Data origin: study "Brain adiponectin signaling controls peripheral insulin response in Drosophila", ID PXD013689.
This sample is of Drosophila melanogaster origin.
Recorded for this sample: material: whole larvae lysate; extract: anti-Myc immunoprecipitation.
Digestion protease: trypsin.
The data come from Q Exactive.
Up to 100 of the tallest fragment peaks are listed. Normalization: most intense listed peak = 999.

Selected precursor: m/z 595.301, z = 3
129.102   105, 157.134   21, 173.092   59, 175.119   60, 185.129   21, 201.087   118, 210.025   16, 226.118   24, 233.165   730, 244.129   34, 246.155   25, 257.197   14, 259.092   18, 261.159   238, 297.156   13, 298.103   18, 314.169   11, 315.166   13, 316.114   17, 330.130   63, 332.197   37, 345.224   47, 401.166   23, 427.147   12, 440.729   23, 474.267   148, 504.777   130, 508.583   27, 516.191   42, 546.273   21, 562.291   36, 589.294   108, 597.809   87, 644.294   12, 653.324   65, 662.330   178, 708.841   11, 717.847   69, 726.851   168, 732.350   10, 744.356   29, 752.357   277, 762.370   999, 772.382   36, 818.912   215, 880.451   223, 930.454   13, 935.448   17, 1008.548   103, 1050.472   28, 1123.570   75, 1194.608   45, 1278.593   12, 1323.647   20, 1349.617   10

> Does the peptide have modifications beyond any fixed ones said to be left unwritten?
No modifications to list.

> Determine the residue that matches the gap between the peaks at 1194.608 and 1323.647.
The residue mass of glutamate (E) is 129.043, which matches the gap of 129.039.

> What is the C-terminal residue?
The residue is arginine (R).

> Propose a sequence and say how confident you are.
FLAEEADKKYDEVAR
Probability correct: 99%

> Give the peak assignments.
157.134 int LA-CO; 173.092 int AE-CO; 175.119 y1; 185.129 int LA; 201.087 int AE; 233.165 a2; 244.129 int DK; 246.155 y2; 257.197 int KK; 259.092 int EE; 261.159 b2; 298.103 int EAD-H2O; 314.169 int LAE; 315.166 int ADK; 316.114 int EAD; 330.130 int AEE; 332.197 b3; 345.224 y3; 401.166 int AEEA; 440.729 y7++; 474.267 y4; 504.777 y8++; 508.583 y13+++; 546.273 y14+++; 562.291 y9++; 589.294 y5; 597.809 y10++; 653.324 y11-H2O++; 662.330 y11++; 717.847 y12-H2O++; 726.851 y12++; 752.357 y6; 762.370 y13++; 818.912 y14++; 880.451 y7; 1008.548 y8; 1123.570 y9; 1194.608 y10; 1323.647 y11